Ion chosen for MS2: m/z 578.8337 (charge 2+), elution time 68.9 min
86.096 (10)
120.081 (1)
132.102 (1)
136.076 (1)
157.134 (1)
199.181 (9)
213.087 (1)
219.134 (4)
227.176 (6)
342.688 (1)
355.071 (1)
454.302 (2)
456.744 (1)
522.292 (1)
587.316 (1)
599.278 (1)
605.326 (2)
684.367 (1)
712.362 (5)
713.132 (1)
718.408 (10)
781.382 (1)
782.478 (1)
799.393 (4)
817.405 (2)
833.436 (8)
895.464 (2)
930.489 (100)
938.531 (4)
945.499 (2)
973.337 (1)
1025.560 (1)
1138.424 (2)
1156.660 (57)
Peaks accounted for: 132.102 is y1, 219.134 is y2, 718.408 is y6, 833.436 is y7, 930.489 is y8, 522.292 is y9 2+, 227.176 is b2, 938.531 is b8, 1025.560 is b9, 456.744 is y8-H2O 2+, 199.181 is a2, 1156.660 is precursor, 213.087 is int. PD, 599.278 is int. PDERT, 712.362 is int. PDERTI, 86.096 is imm L/I
Candidates:
1. LLPDERTISL - confident
Modifications: none; Molecular formula: C51H89N13O17; Theoretical neutral mass: 1155.6499 Da; Matched intensity: 89%; Backbone bonds with an ion: 6 of 9; Source protein: Cleavage stimulation factor subunit 1 (CSTF1, Q05048); Organism: Homo sapiens

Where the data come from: The sample was sourced from Homo sapiens. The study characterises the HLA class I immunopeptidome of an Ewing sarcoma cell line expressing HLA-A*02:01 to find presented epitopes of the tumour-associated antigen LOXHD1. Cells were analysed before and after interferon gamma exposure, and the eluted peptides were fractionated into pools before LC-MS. Conditions of this sample: run type: fraction series; strain: SK-N-MC expressing HLA-A*02:01; material: cells; health: Ewing sarcoma; treatment: untreated; extract: HLA class I peptides (bb7.2 immunoprecipitation); fraction: 3. There was no protease digestion in this experiment. The mass spectrometer used for acquisition was Orbitrap Fusion.